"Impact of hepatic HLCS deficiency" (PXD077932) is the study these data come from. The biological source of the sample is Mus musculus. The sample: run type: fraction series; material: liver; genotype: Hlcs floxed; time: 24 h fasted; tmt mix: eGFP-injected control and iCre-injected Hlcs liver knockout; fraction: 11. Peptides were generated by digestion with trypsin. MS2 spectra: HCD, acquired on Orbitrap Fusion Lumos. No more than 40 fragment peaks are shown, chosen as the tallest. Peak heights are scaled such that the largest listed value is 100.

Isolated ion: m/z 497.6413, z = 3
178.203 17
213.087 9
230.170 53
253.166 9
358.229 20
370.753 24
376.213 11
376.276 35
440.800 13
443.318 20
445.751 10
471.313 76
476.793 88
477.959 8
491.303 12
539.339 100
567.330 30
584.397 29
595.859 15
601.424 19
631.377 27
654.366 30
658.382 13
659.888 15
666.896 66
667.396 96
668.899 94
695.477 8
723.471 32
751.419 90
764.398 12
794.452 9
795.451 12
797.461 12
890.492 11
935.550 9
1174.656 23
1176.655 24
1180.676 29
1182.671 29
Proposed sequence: [TMT6plex]-AGLLRPDYK[TMT6plex]
How sure: almost certain, 99%
PTMs: a TMT 6/10/11-plex tag on the N-terminus and a TMT 6/10/11-plex tag on K9 | Calculated monoisotopic mass: 1489.9022 Da | Precursor error: -0.1 ppm | Precursor neutral mass: 1489.902 Da
Fragment matches: 376.276 [y1]; 539.339 [y2]; 654.366 [y3]; 751.419 [y4]; 376.213 [y4(2+)]; 595.859 [y8(2+)]; 358.229 [b2]; 471.313 [b3]; 584.397 [b4]; 370.753 [b5(2+)]; 476.793 [b7(2+)]; 890.492 [y5-NH3]; 445.751 [y5-NH3(2+)]; 723.471 [b5-NH3]; 935.550 [b7-NH3]; 443.318 [a3]; 213.087 [PD internal]; 230.170 [tag ion]